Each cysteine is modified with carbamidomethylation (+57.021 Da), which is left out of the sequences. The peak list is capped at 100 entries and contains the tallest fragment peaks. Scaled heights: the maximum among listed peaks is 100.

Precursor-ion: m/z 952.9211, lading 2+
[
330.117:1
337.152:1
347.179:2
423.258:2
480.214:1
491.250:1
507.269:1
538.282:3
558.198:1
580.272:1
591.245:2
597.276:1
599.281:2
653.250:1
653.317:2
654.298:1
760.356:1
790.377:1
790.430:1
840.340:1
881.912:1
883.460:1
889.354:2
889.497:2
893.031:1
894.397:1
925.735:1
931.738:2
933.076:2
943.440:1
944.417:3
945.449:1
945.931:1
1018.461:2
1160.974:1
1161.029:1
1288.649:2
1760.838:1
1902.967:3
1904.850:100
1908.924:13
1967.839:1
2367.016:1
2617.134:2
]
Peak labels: y3+ = 423.258, y4+ = 538.282, y5+ = 653.317, b5+ = 597.276, b6+ = 760.356, b3-H2O+ = 347.179, parent-NH3++ = 944.417
ID: HVQTMYEEAYN[+0.9840]DYLK (likely)
Neutral mass: 1903.828 Da

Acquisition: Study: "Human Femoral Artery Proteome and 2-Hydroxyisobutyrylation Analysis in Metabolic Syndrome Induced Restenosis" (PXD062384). The sample is from Homo sapiens. Enzymatic digestion was performed using trypsin. The data come from timsTOF Pro. Peaks come from MaxQuant's processed lists, in which most multiply charged fragments are given as 1+.